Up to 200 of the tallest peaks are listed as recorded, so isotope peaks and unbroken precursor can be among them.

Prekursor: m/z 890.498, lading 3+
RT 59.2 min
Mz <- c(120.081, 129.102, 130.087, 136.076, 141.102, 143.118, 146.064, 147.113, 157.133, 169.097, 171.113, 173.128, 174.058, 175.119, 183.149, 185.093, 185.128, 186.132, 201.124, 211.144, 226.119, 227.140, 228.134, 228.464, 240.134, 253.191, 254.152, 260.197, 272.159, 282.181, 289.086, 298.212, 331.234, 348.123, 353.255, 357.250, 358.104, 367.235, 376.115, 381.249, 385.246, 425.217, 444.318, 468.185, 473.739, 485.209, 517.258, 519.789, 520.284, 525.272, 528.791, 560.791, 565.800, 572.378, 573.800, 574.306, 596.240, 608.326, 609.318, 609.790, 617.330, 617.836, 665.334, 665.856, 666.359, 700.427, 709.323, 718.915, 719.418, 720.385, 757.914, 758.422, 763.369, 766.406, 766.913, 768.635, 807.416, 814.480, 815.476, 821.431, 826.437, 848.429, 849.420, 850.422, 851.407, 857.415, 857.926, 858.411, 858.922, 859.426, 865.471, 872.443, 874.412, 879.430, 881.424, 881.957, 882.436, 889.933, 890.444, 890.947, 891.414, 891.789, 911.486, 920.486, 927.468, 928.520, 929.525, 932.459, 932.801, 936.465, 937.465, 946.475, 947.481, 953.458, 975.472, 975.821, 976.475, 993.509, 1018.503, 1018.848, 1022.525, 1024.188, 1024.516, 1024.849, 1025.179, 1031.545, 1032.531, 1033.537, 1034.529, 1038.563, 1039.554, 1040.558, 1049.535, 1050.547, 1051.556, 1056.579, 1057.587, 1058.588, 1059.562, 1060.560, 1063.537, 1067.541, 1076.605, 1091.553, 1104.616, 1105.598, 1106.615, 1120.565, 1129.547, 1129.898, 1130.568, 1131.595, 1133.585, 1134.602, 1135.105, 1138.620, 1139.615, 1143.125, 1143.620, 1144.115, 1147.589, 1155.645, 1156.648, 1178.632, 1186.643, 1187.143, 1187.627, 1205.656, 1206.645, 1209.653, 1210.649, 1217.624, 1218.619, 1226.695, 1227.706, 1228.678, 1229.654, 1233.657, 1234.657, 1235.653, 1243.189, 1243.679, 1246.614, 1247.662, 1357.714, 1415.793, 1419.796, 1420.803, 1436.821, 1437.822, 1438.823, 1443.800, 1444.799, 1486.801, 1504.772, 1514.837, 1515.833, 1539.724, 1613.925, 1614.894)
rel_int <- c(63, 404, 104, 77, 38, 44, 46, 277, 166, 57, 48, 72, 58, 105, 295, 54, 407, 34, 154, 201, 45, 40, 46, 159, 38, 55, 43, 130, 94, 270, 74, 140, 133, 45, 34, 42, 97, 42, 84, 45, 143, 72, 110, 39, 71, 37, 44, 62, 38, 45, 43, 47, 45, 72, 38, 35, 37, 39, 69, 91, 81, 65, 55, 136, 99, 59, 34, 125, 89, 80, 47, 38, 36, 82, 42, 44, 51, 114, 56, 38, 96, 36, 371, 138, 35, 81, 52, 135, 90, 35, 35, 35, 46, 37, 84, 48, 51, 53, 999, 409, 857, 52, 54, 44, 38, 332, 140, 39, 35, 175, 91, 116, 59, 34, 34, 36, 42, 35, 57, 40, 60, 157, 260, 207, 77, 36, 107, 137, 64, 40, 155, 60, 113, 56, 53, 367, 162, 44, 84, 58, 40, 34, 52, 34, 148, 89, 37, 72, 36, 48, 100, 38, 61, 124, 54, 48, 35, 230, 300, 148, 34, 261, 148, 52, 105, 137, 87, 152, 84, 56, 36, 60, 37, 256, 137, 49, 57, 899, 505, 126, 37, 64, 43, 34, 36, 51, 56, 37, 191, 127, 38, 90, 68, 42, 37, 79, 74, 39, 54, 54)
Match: LALSPSPRNPAEPIAVQNNQQLALK
ID confidence: very strong, 99%
Calculated monoisotopic mass: 2668.4660 Da
Intensity explained: 53%
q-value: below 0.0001
Species: Homo sapiens
Order not fixed by the main ion series: L1-A2, P5-A11
What each peak is: y1-H2O 129.10, y1-NH3 130.09, int(PA-CO) 141.10, int(AV-CO) 143.12, y1 147.11, a2 157.13, int(PA) 169.10, int(AV) 171.11, int(LS-CO) 173.13, int(PI-CO) 183.15, int(SP) 185.09, b2 185.13, b2 isotope 186.13, int(LS) 201.12, int(PI) 211.14, int(VQ) 228.13, int(ALS-H2O) 254.15, y2 260.20, int(ALS) 272.16, int(PIA) 282.18, b3 298.21, y3 331.23, a4 357.25, b4-H2O 367.24, int(PIAV) 381.25, b4 385.25, y4 444.32, int(QNNQ) 485.21, y9-NH3 2+ 520.28, y9 2+ 528.79, y5 572.38, b12-H2O 2+ 608.33, b12 2+ 617.33, b12 2+ isotope 617.84, int(PRNPAE) 665.33, b13 2+ 665.86, b13 2+ isotope 666.36, y6 700.43, y13 2+ 718.92, y13 2+ isotope 719.42, b15 2+ 757.91, b15 2+ isotope 758.42, y7 814.48, y7 isotope 815.48, y8-NH3 911.49, y8 928.52, y8 isotope 929.53, y9-NH3 1039.55, y9-NH3 isotope 1040.56, y9 1056.58, y9 isotope 1057.59, y9 2nd isotope 1058.59, b11 1104.62, y21-NH3 2+ 1134.60, y21-NH3 2+ isotope 1135.11, y10-NH3 1138.62, y10-NH3 isotope 1139.62, y21 2+ 1143.13, y21 2+ isotope 1143.62, y21 2+ 2nd isotope 1144.12, y10 1155.65, y10 isotope 1156.65, y22 2+ 1186.64, y22 2+ isotope 1187.14, b23 2+ 1205.66, y11-NH3 1209.65, y11-NH3 isotope 1210.65, y11 1226.70, y11 isotope 1227.71, b12 1233.66, b12 isotope 1234.66, b12 2nd isotope 1235.65, y23 2+ 1243.19, a14 1415.79, y13-NH3 1419.80, y13-NH3 isotope 1420.80, y13 1436.82, y13 isotope 1437.82, y13 2nd isotope 1438.82, b14 1443.80, b14 isotope 1444.80, b15 1514.84, b15 isotope 1515.83, b16 1613.93

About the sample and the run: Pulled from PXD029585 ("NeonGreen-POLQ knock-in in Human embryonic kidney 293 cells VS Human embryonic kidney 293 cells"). Species of origin: Homo sapiens. Sample conditions: strain: HEK-293T; material: nuclear extract; extract: mNeonGreen-Trap immunoprecipitation. The proteins had been digested by trypsin. Instrument: Orbitrap Exploris 480 (fragmentation by HCD).